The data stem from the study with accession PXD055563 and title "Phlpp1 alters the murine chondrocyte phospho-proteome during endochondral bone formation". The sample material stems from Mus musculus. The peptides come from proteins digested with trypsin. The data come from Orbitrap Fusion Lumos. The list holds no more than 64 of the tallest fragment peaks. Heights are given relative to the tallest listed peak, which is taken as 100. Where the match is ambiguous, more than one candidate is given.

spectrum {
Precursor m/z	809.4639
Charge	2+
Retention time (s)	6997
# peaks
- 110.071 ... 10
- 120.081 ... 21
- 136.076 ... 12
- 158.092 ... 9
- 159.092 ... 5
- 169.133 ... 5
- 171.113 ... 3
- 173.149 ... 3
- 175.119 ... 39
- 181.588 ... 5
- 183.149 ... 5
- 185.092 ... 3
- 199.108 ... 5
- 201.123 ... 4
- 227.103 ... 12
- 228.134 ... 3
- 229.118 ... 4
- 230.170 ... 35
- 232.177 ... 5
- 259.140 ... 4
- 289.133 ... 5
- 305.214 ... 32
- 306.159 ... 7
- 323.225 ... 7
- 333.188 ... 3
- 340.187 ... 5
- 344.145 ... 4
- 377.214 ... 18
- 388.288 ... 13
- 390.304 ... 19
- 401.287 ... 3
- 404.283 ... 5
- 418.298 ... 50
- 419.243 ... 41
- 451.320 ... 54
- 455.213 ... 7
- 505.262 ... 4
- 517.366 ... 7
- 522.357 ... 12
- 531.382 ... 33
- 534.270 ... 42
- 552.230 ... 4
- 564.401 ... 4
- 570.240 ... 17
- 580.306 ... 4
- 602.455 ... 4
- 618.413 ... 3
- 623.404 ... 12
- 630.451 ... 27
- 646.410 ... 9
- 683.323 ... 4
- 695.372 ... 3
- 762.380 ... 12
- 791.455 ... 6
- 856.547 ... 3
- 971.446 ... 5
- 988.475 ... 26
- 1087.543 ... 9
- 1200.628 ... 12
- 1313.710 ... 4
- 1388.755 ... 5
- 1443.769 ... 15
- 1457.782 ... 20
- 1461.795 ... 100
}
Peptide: (tmtpro)-LLVPEIDDIMR, confident, 99%
Mods: a TMTpro tag on the N-terminus; Molecular formula: C66[13C]7H125N15[15N]2O21S; Theoretical neutral mass: 1616.9132 Da; Precursor error: +0.0 ppm; Explained intensity: 47%; Bonds covered: 8 of 10; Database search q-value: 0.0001; From protein: Small subunit processome component 20 homolog (Utp20, Q5XG71); Protein's organism: Mus musculus; Order not shown by the fragments: P4-E5, I6-D7
Identified fragments:
b1: 418.298
y4: 534.270
y3: 419.243
y1: 175.119
b2: 531.382
cleaved tag: 305.214
b3: 630.451
y8: 988.475
a1: 390.304
int PEIDD: 570.240
y6: 762.380
y10: 1200.628
y9: 1087.543
y1-NH3: 158.092
int PEID: 455.213
y2: 306.159
y2-NH3: 289.133
int PEI: 340.187
y8-NH3: 971.446
int PEIDDI: 683.323
a3: 602.455
int IDD: 344.145
b5: 856.547